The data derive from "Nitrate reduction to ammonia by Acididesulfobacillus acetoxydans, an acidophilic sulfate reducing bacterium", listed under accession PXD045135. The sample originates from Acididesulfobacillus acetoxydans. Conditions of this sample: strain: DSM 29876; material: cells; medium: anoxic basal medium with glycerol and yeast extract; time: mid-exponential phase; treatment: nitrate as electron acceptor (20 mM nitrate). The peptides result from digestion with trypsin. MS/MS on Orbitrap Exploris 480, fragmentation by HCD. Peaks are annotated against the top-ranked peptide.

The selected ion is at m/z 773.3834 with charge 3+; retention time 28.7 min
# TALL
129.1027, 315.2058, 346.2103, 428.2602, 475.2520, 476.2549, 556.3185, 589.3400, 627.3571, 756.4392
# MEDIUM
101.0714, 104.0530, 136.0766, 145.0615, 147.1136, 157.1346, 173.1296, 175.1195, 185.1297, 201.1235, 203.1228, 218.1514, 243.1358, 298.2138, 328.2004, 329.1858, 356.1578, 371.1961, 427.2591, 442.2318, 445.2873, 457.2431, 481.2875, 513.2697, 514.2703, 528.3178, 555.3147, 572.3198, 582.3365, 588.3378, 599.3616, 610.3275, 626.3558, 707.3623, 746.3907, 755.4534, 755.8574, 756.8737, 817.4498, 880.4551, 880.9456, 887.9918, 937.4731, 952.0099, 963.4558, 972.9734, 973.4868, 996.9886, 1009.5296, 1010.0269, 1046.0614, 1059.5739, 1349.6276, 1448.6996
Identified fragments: 147.1136 -> y1 | 218.1514 -> y2 | 315.2058 -> y3 | 528.3178 -> y6 | 746.3907 -> y8 | 442.2318 -> y9^2 | 1349.6276 -> y12 | 1448.6996 -> y13 | 880.4551 -> y16^2 | 937.4731 -> y18^2 | 145.0615 -> b2 | 129.1027 -> y1-H2O | 201.1235 -> y2-NH3 | 356.1578 -> b4-H2O | 101.0714 -> immonium Q | 104.0530 -> immonium M
Interpretation: SGQTAGGPITVTFW(diox)HSMGGVPAK, probability 0.85 or anything else, probability 0.15
Monoisotopic mass: 2317.1161 Da; Share of listed intensity explained: 21%; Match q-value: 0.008